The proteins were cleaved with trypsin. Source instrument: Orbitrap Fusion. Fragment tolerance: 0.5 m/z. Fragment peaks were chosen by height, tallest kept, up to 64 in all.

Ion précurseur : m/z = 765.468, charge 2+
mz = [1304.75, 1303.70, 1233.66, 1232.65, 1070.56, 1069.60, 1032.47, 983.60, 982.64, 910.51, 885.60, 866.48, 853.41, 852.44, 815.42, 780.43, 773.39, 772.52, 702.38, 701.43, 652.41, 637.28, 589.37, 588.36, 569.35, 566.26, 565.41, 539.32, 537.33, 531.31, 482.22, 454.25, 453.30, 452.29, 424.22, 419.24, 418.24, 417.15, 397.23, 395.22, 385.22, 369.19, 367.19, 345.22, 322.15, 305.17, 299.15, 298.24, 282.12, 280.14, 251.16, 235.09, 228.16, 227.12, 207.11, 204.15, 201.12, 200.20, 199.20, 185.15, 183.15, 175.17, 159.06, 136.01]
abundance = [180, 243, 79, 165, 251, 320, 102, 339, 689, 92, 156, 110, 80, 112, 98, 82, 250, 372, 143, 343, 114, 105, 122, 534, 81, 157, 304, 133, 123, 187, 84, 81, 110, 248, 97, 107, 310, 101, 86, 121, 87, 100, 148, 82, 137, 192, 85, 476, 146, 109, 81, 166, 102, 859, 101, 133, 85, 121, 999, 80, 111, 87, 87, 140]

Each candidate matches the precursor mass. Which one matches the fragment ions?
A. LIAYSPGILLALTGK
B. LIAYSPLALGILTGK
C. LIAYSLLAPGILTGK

Candidate B. Matched b and y fragment ions: 13 for A, 15 for B and 12 for C.

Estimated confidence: near certain
Ions assigned:
immonium Y	136.01
a2	199.20
y2	204.15
b2	227.12
b3-H2O	280.14
b3	298.24
y3	305.17
y4	418.24
y4 isotope	419.24
y5	531.31
y6	588.36
y6 isotope	589.37
y13^2+	652.41
y7	701.43
y7 isotope	702.38
y8	772.52
y9	885.60
y10	982.64
y10 isotope	983.60
y11	1069.60
y11 isotope	1070.56
y12	1232.65
y12 isotope	1233.66
y13	1303.70
y13 isotope	1304.75